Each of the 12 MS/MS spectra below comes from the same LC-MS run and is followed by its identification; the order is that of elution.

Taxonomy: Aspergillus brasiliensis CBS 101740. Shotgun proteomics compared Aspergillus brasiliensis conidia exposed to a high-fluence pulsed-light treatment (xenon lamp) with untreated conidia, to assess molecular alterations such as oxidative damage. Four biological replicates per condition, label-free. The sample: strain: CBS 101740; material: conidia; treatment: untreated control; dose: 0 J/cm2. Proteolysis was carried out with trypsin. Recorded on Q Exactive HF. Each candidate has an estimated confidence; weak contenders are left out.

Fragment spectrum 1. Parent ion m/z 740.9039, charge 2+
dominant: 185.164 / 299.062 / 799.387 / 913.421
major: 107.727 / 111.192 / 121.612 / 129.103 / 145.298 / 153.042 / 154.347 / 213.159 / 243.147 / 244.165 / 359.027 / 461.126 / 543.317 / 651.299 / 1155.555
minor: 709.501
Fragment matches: 799.387 (y6) | 913.421 (y7) | 185.164 (a2) | 213.159 (b2) | 1155.555 (y9)
Suggested sequence: LVLNKNPENFHR [0.90]
PTMs: none
Chemical formula: C66H105N21O18
Precursor mass error: -0.9 ppm
Species: Aspergillus brasiliensis
Order not fixed by the main ion series: L1-V2, N4-K5, P7-R12

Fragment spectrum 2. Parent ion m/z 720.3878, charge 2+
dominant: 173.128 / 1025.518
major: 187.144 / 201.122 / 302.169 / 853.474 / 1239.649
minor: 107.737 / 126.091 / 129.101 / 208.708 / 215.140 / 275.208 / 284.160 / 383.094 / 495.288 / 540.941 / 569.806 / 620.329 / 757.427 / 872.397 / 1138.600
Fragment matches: 173.128 (a2) | 1025.518 (y10) | 302.169 (b3) | 201.122 (b2) | 1239.649 (y12) | 853.474 (y8) | 1138.600 (y11) | 129.101 (y1-H2O) | 284.160 (b3-H2O) | 495.288 (y4) | 620.329 (y12++) | 275.208 (y2) | 569.806 (y11++)
Suggested sequence: TVTLGDGTTVGYKK [0.90]
PTMs: none
Chemical formula: C63H106N16O22
Precursor mass error: -4.0 ppm
Species: Aspergillus brasiliensis
Order not fixed by the main ion series: T1-V2, G5-D6, G7-V10, G11-Y12

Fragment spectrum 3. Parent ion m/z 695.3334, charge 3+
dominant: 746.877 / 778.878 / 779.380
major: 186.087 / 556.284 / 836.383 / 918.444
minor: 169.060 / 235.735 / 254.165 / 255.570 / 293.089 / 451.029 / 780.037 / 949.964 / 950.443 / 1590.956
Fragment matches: 746.877 (y12-CH4SO++) | 779.380 (y12++ isotope) | 778.878 (y12++) | 836.383 (y13++) | 186.087 (b2) | 556.284 (y4) | 169.060 (b2-NH3) | 949.964 (y15++)
Suggested sequence: GQNLDPEEVRKM[Oxidation]DAYFR [0.90]
PTMs: oxidation on M12
Chemical formula: C89H138N26O30S
Precursor mass error: -0.4 ppm
Species: Aspergillus brasiliensis
Order not fixed by the main ion series: G1-Q2, N3-L4, P6-D13, A14-R17

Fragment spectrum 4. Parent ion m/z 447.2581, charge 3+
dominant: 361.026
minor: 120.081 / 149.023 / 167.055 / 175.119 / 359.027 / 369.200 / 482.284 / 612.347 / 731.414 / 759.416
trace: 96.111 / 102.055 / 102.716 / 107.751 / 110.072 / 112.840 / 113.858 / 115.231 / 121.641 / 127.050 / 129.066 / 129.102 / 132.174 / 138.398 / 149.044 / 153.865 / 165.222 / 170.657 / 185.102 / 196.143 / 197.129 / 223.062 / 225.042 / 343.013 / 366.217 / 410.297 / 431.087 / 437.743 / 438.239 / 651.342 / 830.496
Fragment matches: 482.284 (y4) | 120.081 (imm(F)) | 369.200 (y3) | 759.416 (b7) | 175.119 (y1) | 612.347 (b6) | 110.072 (imm(H)) | 185.102 (y3++)
Suggested sequence: ADRLVGFVLGHR [0.90]
PTMs: none
Chemical formula: C60H98N20O15
Precursor mass error: +0.3 ppm
Species: Aspergillus brasiliensis
Order not fixed by the main ion series: A1-G6, G10-H11

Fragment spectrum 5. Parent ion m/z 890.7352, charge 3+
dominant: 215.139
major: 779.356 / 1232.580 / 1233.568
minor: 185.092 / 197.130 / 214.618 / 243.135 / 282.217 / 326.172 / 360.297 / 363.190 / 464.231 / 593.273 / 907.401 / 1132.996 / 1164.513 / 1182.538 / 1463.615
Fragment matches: 215.139 (a2) | 1232.580 (y10) | 779.356 (y6) | 243.135 (b2) | 464.231 (y4) | 907.401 (y7) | 593.273 (y5) | 326.172 (b3-H2O) | 363.190 (y3)
Suggested sequence: EITTGGM[Oxidation]NM[Oxidation]KIDDPDLQWETSEK [0.90]
PTMs: oxidation on M7 and oxidation on M9
Chemical formula: C111H176N28O44S2
Precursor mass error: +0.0 ppm
Species: Aspergillus brasiliensis
Order not fixed by the main ion series: E1-I2, T3-D13, P14-L16, S21-K23

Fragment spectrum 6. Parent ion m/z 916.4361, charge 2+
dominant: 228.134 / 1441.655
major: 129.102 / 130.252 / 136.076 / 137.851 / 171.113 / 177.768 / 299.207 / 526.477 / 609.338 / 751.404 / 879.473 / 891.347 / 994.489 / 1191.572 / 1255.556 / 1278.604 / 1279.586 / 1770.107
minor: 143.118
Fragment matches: 228.134 (b3) | 1278.604 (y13-CH4SO) | 1191.572 (y12-CH4SO) | 171.113 (b2) | 1255.556 (y12) | 994.489 (y9) | 609.338 (y5) | 879.473 (y8) | 751.404 (y7) | 136.076 (imm(Y)) | 143.118 (a2)
Suggested sequence: AVGVYSGGM[Oxidation]DQAASIFSR [0.90]
PTMs: oxidation on M9
Chemical formula: C78H122N22O27S
Precursor mass error: +0.3 ppm
Species: Aspergillus brasiliensis
Order not fixed by the main ion series: A1-V2, V4-S6, G7-M9, S14-R18

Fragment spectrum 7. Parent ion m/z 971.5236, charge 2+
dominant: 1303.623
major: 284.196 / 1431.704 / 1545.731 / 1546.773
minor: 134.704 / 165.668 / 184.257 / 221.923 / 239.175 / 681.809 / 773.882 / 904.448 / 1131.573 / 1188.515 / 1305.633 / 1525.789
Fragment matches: 1303.623 (y11) | 284.196 (b3) | 1431.704 (y12) | 1545.731 (y13) | 904.448 (y7) | 1131.573 (y9)
Suggested sequence: LGIINKGDNIVC[Carbamidomethyl]VQGWR [0.90]
PTMs: carbamidomethylation on C12
Chemical formula: C85H140N26O24S
Precursor mass error: +3.7 ppm
Species: Aspergillus brasiliensis
Order not fixed by the main ion series: L1-I3, G7-D8, N9-I10, V11-R17

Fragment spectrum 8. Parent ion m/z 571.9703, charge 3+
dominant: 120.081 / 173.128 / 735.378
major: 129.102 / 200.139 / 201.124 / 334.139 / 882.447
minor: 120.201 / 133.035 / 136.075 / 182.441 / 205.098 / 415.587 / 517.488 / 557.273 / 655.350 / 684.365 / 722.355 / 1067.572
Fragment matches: 735.378 (y6) | 120.081 (imm(F)) | 173.128 (a2) | 882.447 (y7) | 201.124 (b2) | 334.139 (int. FGE) | 1067.572 (y9) | 655.350 (y11++) | 205.098 (int. FG)
Suggested sequence: SLFGEIGKFPTFQSR [0.90]
PTMs: none
Chemical formula: C80H120N20O22
Precursor mass error: +0.3 ppm
Species: Aspergillus brasiliensis
Order not fixed by the main ion series: S1-L2, F3-G4, E5-I6, G7-K8, P10-R15

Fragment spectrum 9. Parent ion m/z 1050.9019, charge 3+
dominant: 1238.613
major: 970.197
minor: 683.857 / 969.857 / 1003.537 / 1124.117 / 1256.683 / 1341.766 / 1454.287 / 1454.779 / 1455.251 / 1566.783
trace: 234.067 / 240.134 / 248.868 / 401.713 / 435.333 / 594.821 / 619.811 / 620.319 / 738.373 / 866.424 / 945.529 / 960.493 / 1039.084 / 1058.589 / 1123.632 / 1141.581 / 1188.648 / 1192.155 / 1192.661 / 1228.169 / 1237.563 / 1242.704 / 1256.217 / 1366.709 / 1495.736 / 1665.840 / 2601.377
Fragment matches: 1238.613 (y10) | 970.197 (y27+++ isotope) | 1454.779 (y27++ isotope) | 969.857 (y27+++) | 1454.287 (y27++) | 1566.783 (y13) | 1003.537 (y28+++) | 683.857 (y11++) | 1665.840 (y14) | 1366.709 (y11) | 1192.661 (y21++ isotope) | 1495.736 (y12) | 1141.581 (y9) | 1188.648 (b13) | 1123.632 (y20++) | 1242.704 (b25++) | 738.373 (y6) | 594.821 (b13++) | 866.424 (y7) | 619.811 (y10++) | 1192.155 (y21++)
Suggested sequence: AATPEGLGAHAVILLAVAEKPFQQATEYVR [0.90]
PTMs: none
Chemical formula: C143H228N38O42
Precursor mass error: -1.1 ppm
Species: Aspergillus brasiliensis
Order not fixed by the main ion series: P4-A9, A11-I13, L14-A16, F22-Q23, T26-R30

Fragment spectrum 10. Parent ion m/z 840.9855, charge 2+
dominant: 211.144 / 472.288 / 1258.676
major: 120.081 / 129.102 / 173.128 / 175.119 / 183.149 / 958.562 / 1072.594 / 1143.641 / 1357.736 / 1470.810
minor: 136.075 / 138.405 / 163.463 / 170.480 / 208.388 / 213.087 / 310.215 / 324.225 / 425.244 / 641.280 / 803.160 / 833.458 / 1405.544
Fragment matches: 211.144 (b2) | 1258.676 (y12) | 1357.736 (y13) | 183.149 (a2) | 1072.594 (y10) | 958.562 (y9) | 1143.641 (y11) | 175.119 (y1) | 1470.810 (y14) | 324.225 (b3)
Suggested sequence: LPIVDANGNLVSLLSR [0.90]
PTMs: none
Chemical formula: C74H129N21O23
Precursor mass error: -0.3 ppm
Species: Aspergillus brasiliensis
Order not fixed by the main ion series: L1-P2, G8-S15

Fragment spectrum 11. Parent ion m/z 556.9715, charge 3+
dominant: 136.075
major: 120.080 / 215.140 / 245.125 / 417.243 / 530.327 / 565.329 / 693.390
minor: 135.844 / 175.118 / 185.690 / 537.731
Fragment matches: 136.075 (imm(Y)) | 693.390 (y5) | 530.327 (y4) | 417.243 (y3) | 215.140 (a2) | 565.329 (b5-H2O) | 175.118 (y1)
Suggested sequence: ELVQIYMVYLLER [0.90]
PTMs: none
Chemical formula: C78H125N17O21S
Precursor mass error: -1.8 ppm
Species: Aspergillus brasiliensis
Order not fixed by the main ion series: E1-V8, L11-E12

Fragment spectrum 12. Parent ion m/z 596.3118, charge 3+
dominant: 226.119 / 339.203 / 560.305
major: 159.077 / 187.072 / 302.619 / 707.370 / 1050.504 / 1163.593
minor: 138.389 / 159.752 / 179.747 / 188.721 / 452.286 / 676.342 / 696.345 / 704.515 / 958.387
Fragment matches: 226.119 (int. PQ) | 560.305 (y5) | 339.203 (int. PQL) | 187.072 (b2) | 707.370 (y6) | 159.077 (a2) | 1163.593 (y10) | 1050.504 (y9) | 452.286 (int. PQLI)
Suggested sequence: DAVPQLIEDVFGLQDK [0.90]
PTMs: none
Chemical formula: C80H127N19O27
Precursor mass error: -0.7 ppm
Species: Aspergillus brasiliensis
Order not fixed by the main ion series: D1-A2, V3-L6, E8-V10, G12-K16